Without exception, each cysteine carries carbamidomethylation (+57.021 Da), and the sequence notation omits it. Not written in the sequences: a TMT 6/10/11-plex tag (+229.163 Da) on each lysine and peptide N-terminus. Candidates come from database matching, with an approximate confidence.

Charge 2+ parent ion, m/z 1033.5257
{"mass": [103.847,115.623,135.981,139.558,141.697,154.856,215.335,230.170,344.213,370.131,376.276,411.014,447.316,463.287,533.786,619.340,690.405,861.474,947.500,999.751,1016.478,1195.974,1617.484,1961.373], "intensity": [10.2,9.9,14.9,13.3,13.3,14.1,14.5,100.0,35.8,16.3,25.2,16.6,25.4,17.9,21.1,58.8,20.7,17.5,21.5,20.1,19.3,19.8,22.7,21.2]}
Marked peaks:
cleaved tag	230.170
b1	344.213
y1	376.276
y2	447.316
a2	463.287
b3	619.340
y4	690.405
b5	861.474
y6	947.500
First choice: NFQLEEEEQNEAK, 0.99
PTMs: only the fixed ones
Precursor error: -0.1 ppm
Explained intensity: 57%
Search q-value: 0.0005
Protein's organism: Homo sapiens
Measured neutral mass: 2065.037 Da
Order not fixed by the main ion series: F2-Q3, L4-E5, E8-Q9, N10-E11

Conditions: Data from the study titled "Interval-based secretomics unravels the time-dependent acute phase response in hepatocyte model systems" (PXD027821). Sampled organism(s): Homo sapiens. The sample: material: secretome (cell culture supernatant). Proteolysis was carried out with trypsin. Spectrometer: Q Exactive.